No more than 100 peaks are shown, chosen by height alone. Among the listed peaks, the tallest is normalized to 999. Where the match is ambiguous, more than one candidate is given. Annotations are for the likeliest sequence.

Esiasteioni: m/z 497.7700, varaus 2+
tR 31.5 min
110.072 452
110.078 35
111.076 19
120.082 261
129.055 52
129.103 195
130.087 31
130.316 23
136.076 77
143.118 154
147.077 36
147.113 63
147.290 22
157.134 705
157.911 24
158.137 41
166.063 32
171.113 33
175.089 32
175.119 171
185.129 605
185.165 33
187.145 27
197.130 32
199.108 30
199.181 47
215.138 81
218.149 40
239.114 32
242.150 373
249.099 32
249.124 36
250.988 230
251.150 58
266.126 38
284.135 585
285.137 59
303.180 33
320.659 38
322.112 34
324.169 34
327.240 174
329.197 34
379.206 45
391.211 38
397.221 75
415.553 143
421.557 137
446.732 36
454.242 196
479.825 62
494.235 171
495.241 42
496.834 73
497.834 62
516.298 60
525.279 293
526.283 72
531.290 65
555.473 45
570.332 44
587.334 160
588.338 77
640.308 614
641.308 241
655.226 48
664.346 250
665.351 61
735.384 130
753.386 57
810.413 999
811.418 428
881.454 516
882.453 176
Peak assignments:
147.08,y1+
284.14,y2+
397.22,y3+
454.24,y4+
525.28,y5+
640.31,y6+
320.66,y6++
753.39,y7+
810.41,y8+
881.45,y9+
185.13,b2+
242.15,b3+
266.13,y2-H2O+
735.38,y7-H2O+
157.13,a2+
143.12,GL-CO internal
171.11,GL internal
251.15,LH internal
110.07,imm H
111.08,imm H 13C
158.14,a2+ 13C
285.14,y2+ 13C
526.28,y5+ 13C
641.31,y6+ 13C
811.42,y8+ 13C
882.45,y9+ 13C
Best candidate: LAGLDAGLHQ (99%)
Formula: C43H71N13O14 | Monoisotopic mass: 993.5243 Da | Mass error: +1.1 ppm | Bonds covered: 9 of 9 | Protein match: C-type lectin domain family 11 member A (CLEC11A, Q9Y240) | Precursor neutral mass: 993.525 Da

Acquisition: Biological source: Homo sapiens. Method used for fragmentation: HCD.